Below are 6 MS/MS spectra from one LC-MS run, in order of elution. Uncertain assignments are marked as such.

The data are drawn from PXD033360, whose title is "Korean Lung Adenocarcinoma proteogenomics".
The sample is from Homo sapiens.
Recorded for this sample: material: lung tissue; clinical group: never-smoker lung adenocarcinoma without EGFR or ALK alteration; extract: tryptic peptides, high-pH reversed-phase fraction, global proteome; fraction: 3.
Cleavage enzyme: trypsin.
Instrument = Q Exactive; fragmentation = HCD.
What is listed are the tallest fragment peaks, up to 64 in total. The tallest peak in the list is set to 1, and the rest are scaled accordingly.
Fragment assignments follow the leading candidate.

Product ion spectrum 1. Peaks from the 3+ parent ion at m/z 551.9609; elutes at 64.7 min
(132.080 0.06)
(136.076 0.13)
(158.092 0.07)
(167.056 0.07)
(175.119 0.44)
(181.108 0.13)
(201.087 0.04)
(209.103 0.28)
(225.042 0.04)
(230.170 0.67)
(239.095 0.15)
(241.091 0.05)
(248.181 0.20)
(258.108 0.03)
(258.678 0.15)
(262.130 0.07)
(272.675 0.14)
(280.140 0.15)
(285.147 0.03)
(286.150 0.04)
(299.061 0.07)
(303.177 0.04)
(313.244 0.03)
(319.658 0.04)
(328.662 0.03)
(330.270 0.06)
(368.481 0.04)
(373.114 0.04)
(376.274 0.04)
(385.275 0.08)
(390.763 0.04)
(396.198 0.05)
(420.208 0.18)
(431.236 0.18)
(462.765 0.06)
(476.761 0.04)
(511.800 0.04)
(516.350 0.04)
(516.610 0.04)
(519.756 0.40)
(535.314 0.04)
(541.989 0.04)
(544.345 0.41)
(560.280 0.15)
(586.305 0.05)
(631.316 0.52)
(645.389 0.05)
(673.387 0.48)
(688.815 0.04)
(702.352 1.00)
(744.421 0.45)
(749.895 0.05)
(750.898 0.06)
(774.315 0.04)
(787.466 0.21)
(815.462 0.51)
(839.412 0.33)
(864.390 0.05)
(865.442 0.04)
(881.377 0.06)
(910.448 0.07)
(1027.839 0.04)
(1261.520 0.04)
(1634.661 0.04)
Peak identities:
m/z 175.12: y1 +R
m/z 303.18: y2 +Q
m/z 431.24: y3 +Q
m/z 560.28: y4 +E
m/z 631.32: y5 +A
m/z 702.35: y6 +A
m/z 839.41: y7 +H
m/z 420.21: y7++
m/z 910.45: y8 +A
m/z 544.35: b2 +K(tmt)W
m/z 272.68: b2++
m/z 673.39: b3 +E
m/z 744.42: b4 +A
m/z 815.46: b5 +A
m/z 476.76: b6++ +H
m/z 158.09: y1-NH3
m/z 286.15: y2-NH3
m/z 330.27: a1
m/z 516.35: a2
m/z 645.39: a3
m/z 787.47: a5
m/z 181.11: internal-AH-CO
m/z 201.09: internal-EA
m/z 209.10: internal-AH
m/z 258.11: internal-EQ
m/z 280.14: internal-AAH
m/z 230.17: whole tag
Peptide candidates:
* K(tmt)WEAAHAAEQQR (confidence 0.99)

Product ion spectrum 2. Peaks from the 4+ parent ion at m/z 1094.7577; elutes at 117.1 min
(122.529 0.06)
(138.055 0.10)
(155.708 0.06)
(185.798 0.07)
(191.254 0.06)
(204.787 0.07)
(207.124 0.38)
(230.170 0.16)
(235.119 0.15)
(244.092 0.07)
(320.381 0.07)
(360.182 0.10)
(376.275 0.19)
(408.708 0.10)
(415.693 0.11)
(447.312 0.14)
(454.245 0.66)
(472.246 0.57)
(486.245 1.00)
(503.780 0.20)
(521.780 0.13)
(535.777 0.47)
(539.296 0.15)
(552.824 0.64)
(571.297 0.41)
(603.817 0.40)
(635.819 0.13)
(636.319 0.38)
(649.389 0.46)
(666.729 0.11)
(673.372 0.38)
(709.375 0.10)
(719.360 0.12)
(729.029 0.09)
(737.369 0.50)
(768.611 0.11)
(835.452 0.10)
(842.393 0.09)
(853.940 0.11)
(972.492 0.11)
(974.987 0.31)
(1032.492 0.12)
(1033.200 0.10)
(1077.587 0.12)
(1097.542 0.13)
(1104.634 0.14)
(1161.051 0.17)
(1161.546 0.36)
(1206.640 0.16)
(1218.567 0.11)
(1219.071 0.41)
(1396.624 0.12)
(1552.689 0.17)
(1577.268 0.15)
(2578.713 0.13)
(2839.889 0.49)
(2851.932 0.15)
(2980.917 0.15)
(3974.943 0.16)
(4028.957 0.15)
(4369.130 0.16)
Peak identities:
m/z 376.28: y1 +K(tmt)
m/z 447.31: y2 +A
m/z 649.39: y4 +AM
m/z 835.45: y6 +AD
m/z 1104.63: y8 +LR
m/z 552.82: y8++
m/z 974.99: y17++
m/z 1032.49: y18++ +D
m/z 1161.05: y20++ +EQ
m/z 1218.57: y21++ +D
m/z 1552.69: y27++
m/z 636.32: b4
m/z 737.37: b5 +T
m/z 486.25: b7++ +PH
m/z 535.78: b8++ +V
m/z 571.30: b9++ +A
m/z 635.82: b10++ +E
m/z 673.37: b5-CH4SO
m/z 719.36: b5-H2O
m/z 1077.59: b9-CH4SO
m/z 709.38: a5
m/z 207.12: internal-PH-CO
m/z 235.12: internal-PH
m/z 244.09: internal-EN
m/z 230.17: whole tag
m/z 1161.55: y20++ isotope
m/z 1219.07: y21++ isotope
Peptide candidates:
* (tmt)-TAM(ox)STPHVAEPAENEQDEQDENGAEASADLRADAMAK(tmt) at M+2 (confidence 0.75)
* (tmt)-TAM(ox)STPHVAEPAEN(deam)EQDEQDENGAEASADLRADAMAK(tmt) at M+1 (confidence 0.10)
The extra dalton could be deamidation or an isotope peak.

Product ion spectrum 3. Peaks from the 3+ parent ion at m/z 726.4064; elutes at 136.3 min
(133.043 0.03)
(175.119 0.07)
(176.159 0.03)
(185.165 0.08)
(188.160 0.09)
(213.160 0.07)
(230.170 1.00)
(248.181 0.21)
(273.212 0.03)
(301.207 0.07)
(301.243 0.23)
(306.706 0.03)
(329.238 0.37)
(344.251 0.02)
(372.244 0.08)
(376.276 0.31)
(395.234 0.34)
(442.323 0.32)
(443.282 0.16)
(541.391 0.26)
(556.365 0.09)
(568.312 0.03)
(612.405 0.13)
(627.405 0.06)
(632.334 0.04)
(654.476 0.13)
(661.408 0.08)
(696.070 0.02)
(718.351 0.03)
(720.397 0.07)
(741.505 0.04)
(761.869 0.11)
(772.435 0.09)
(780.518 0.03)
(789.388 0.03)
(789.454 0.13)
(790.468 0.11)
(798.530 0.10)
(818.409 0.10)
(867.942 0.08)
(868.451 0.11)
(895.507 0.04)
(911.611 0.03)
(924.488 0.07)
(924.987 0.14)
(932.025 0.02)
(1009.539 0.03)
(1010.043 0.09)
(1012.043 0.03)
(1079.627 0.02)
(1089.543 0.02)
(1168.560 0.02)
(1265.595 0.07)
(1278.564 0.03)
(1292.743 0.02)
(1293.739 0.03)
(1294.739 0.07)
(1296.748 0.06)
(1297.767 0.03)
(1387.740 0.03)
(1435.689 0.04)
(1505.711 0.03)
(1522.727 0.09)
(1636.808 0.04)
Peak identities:
m/z 376.28: y1 +K(tmt)
m/z 789.45: y4 +C(cam)PR
m/z 395.23: y4++
m/z 1265.60: y8
m/z 1435.69: y10 +GL
m/z 718.35: y10++
m/z 1522.73: y11 +S
m/z 761.87: y11++
m/z 818.41: y12++ +L
m/z 867.94: y13++ +V
m/z 924.49: y14++ +I
m/z 329.24: b1 +(tmt)-V
m/z 442.32: b2 +I
m/z 541.39: b3 +V
m/z 654.48: b4 +L
m/z 741.51: b5 +S
m/z 798.53: b6 +G
m/z 911.61: b7 +L
m/z 1387.74: b11
m/z 612.41: y3-NH3
m/z 306.71: y3-NH3++
m/z 772.44: y4-NH3
m/z 1505.71: y11-NH3
m/z 780.52: b6-H2O
m/z 301.24: a1
m/z 720.40: precursor-NH3+++
m/z 185.17: internal-IV-CO
m/z 213.16: internal-IV
m/z 133.04: C(cam) immonium
m/z 230.17: whole tag
m/z 868.45: y13++ isotope
m/z 924.99: y14++ isotope
Peptide candidates:
* (tmt)-VIVLSGLC(cam)SNDC(cam)PRK(tmt) at M+1 (confidence 0.99)

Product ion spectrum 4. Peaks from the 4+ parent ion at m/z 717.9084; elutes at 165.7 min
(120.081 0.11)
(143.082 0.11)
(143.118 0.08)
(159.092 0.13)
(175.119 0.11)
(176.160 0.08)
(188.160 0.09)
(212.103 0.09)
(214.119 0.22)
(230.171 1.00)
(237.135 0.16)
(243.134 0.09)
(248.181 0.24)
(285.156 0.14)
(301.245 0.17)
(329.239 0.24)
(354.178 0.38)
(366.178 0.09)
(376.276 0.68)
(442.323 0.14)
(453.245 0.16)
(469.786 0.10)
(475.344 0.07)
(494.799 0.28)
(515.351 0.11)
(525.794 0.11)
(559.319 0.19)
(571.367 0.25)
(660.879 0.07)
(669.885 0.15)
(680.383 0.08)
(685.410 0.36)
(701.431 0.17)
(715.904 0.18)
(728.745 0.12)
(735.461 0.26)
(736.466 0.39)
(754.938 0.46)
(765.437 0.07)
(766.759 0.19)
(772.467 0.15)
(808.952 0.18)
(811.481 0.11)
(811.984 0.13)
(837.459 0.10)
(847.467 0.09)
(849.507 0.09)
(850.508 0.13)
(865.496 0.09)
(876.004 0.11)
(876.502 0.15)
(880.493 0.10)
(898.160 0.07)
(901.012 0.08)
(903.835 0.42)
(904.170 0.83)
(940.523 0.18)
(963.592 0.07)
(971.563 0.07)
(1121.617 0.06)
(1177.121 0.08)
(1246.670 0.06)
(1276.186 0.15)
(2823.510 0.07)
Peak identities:
m/z 376.28: y1 +K(tmt)
m/z 494.80: y6++
m/z 559.32: y7++ +E
m/z 1246.67: y8 +E
m/z 680.38: y9++ +L
m/z 715.90: y10++ +A
m/z 765.44: y11++ +V
m/z 808.95: y12++ +S
m/z 865.50: y13++ +L
m/z 901.01: y14++ +A
m/z 329.24: b1 +(tmt)-V
m/z 442.32: b2 +I
m/z 571.37: b3 +E
m/z 685.41: b4 +N
m/z 469.79: b6++ +PR
m/z 669.89: b10++
m/z 754.94: b12++ +VA
m/z 811.48: b13++ +L
m/z 876.00: b14++ +E
m/z 940.52: b15++ +E
m/z 515.35: y2-NH3
m/z 701.43: y3-NH3
m/z 772.47: y4-NH3
m/z 971.56: y6-NH3
m/z 525.79: b7-NH3++
m/z 1121.62: b8-NH3
m/z 660.88: b10-H2O++
m/z 301.25: a1
m/z 212.10: internal-NP
m/z 243.13: internal-IE
m/z 159.09: W immonium
m/z 230.17: whole tag
m/z 811.98: b13++ isotope
m/z 876.50: b14++ isotope
Peptide candidates:
* (tmt)-VIENPREALSVALEEAQAWRK(tmt) at M+1 (confidence 0.99)

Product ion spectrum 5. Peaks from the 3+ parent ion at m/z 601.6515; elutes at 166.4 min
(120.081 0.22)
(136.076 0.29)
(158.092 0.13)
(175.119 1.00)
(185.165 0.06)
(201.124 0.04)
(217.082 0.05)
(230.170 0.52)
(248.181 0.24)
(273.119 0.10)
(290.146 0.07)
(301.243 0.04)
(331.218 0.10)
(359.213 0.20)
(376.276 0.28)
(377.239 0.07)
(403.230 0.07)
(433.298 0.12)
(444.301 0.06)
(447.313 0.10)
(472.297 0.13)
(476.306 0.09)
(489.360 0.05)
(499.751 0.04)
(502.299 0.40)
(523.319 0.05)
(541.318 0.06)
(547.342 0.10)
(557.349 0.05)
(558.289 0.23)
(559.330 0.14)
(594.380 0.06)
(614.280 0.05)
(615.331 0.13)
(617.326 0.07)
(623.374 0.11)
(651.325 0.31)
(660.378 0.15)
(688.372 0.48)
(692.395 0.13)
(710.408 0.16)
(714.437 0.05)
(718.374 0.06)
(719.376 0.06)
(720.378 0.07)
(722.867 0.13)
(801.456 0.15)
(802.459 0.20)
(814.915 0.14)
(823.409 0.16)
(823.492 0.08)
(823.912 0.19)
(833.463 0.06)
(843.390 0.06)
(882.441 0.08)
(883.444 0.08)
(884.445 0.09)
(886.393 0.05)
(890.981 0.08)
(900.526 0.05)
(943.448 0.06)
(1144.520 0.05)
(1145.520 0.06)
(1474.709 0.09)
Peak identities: -
Peptide candidates: none found

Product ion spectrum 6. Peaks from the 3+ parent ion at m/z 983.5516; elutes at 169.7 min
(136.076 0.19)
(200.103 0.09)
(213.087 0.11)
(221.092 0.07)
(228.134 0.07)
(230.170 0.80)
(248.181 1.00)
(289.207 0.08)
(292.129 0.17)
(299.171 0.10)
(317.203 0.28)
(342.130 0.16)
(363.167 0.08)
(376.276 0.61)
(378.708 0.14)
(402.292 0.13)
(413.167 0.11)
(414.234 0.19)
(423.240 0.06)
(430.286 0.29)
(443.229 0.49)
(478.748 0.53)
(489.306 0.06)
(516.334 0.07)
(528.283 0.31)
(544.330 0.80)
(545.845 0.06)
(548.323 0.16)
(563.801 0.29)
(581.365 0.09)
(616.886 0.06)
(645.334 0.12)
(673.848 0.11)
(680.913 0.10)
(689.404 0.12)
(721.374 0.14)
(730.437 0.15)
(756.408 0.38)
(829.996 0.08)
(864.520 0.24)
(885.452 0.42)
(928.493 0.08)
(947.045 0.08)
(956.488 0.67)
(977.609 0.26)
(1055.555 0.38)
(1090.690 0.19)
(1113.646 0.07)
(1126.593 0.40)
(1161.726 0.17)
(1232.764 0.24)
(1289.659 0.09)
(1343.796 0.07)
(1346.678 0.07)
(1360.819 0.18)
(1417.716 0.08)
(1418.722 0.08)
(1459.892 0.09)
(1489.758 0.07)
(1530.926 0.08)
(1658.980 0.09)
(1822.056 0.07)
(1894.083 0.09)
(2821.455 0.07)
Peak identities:
m/z 376.28: y1 +K(tmt)
m/z 1658.98: y11
m/z 830.00: y11++
m/z 317.20: b1 +(tmt)-S
m/z 1289.66: b10
m/z 1346.68: b11 +G
m/z 289.21: a1
m/z 136.08: Y immonium
m/z 230.17: whole tag
Peptide candidates:
* (tmt)-SPC(cam)LTALDTTGK(tmt)AVYTLTYGK(tmt) at M+1 (confidence 0.15)
* (tmt)-SLDRVLEAHLRGAEVLYSLAAAHAR at M+1 (confidence 0.15)
The fragments do not clearly separate these candidates.